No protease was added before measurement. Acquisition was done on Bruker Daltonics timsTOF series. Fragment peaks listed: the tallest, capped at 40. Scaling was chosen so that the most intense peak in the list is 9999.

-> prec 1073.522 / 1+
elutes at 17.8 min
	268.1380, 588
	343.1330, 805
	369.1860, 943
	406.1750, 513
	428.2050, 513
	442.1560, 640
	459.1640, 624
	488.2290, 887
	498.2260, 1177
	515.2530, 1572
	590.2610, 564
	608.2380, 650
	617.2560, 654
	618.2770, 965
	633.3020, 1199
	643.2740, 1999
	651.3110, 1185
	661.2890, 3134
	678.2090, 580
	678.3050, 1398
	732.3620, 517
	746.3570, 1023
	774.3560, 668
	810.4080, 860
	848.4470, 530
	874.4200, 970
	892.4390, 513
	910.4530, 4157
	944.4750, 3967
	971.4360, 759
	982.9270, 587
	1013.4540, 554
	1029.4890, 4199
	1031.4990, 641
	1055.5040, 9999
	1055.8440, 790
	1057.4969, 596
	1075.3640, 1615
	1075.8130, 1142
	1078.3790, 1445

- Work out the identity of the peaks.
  {"1055.5040": "precursor-H2O", "944.4750": "y8", "661.2890": "b6-NH3", "515.2530": "b5", "678.3050": "b6", "498.2260": "b5-NH3", "874.4200": "b8-H2O", "774.3560": "b7-NH3", "892.4390": "b8"}

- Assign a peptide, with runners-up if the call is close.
  #1 ETAGRYITY (confidence 99%)

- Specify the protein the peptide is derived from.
  DNA-directed RNA polymerases I, II, and III subunit RPABC1 (POLR2E, P19388), residues 198 to 206.

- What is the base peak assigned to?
  The peak at m/z 1055.5040 is assigned to precursor-H2O, which represents the whole peptide after loss of water.

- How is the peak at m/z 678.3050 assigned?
  mz=678.3050; ion=b6; description=the first 6 residues (ETAGRY), charge 1+